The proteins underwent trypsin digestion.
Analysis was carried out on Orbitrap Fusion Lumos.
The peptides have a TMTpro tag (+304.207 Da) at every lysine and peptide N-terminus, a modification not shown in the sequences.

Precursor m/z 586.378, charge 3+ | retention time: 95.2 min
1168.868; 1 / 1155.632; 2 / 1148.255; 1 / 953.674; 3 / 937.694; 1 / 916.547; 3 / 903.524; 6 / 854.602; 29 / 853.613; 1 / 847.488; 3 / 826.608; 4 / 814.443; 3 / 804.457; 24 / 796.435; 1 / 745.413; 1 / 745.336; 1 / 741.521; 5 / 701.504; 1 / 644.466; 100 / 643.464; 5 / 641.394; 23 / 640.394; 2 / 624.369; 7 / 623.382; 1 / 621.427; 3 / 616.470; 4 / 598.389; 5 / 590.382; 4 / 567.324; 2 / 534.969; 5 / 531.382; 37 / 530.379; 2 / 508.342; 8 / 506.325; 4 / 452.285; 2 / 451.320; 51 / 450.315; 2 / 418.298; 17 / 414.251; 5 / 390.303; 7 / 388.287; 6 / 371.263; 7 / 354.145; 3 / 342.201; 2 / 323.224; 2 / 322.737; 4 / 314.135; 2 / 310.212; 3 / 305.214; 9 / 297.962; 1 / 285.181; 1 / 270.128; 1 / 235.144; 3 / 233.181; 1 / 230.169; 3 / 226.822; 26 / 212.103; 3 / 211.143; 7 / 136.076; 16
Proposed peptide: ILLPLVYW(+3.99)K - 0.70; alternatively LLLPLVYW(+3.99)K - 0.10; alternatively ILIPLVYW(+3.99)K - 0.10
I/L variants: identical fragment masses.
Peak labels (first sequence):
mz,ion
644.47,b3
451.32,y1
531.38,b2
854.60,b5
804.46,y3
641.39,y2
418.30,b1
136.08,Y immonium
305.21,intact tag
624.37,y2-NH3
390.30,a1
211.14,int(LP)
903.52,y4
741.52,b4
616.47,a3
826.61,a5
310.21,int(PLV)
953.67,b6
354.15,int(YW(+3.99))
623.38,y2-H2O